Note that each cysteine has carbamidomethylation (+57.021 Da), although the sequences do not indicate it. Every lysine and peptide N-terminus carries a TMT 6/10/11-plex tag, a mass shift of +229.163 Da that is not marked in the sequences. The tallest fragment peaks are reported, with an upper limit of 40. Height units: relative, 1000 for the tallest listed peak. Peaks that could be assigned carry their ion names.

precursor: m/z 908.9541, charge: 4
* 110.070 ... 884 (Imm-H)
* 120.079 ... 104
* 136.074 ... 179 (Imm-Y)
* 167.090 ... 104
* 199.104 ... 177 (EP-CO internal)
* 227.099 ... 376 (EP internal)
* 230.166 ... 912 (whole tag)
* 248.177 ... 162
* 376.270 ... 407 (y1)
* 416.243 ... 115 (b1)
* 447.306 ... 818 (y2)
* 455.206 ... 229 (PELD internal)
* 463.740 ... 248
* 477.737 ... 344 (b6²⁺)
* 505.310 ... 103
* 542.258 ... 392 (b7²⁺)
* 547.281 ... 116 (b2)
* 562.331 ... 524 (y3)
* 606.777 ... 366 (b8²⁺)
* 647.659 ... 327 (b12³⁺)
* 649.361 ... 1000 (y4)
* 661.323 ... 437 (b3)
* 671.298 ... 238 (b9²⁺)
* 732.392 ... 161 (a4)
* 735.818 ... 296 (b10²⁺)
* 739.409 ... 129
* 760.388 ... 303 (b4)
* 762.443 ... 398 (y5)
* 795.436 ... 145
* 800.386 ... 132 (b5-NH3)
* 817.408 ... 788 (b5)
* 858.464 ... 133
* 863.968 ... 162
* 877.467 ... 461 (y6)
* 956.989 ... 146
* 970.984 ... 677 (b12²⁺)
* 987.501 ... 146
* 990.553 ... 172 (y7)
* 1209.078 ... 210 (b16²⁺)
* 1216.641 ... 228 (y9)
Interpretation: WMNVGHEEEELKPYSEPELDLSDAK (0.99)
PTMs: only the fixed ones; Chemical formula: C153[13C]12H253N34[15N]3O52S; Precursor error: -12.4 ppm; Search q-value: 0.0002; Protein: Serine/threonine-protein kinase MARK1 (Mark1, Q8VHJ5); Protein's organism: Mus musculus; Observed mass: 3631.787 Da

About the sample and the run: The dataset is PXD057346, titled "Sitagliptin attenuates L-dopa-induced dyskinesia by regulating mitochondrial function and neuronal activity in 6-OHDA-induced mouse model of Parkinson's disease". The origin of the sample is Mus musculus. Sample conditions: run type: fraction series; material: striatum; mixed conditions: vehicle + L-dopa and sitagliptin + L-dopa; fraction: fraction 11. Digestion was done with trypsin. Mass spectrometer: Orbitrap Exploris 240. Fragmentation method: HCD.